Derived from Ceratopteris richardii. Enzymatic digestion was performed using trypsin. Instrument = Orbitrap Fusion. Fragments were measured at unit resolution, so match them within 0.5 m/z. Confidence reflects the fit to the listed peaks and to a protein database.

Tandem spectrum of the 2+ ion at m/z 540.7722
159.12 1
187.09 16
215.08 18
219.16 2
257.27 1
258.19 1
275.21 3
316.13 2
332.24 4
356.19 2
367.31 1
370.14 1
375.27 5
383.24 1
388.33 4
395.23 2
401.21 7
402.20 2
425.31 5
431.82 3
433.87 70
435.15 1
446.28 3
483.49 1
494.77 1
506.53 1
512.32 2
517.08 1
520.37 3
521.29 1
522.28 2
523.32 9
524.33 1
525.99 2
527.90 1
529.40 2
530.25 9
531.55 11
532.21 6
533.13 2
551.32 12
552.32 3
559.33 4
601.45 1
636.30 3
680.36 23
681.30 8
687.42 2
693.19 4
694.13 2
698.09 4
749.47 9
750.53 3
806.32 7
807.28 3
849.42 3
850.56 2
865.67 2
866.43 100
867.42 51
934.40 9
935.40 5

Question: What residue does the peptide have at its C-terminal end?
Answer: Lysine, i.e. K.

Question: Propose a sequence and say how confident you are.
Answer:
#1 DVWEYLQK (high, 99%)

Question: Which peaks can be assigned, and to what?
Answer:
y2: 275.21
y3: 388.33
y4: 551.32
y5: 680.36
y6: 866.43
y6^2+: 433.87
b2: 215.08
b3: 401.21
b4: 530.25
b5: 693.19
b6: 806.32
b7: 934.40
y6-17: 849.42
a2: 187.09
parent-18^2+: 531.55
b3 13C: 402.20
y4 13C: 552.32
y5 13C: 681.30
b5 13C: 694.13
b6 13C: 807.28
y6-17 13C: 850.56
y6 13C: 867.42
b7 13C: 935.40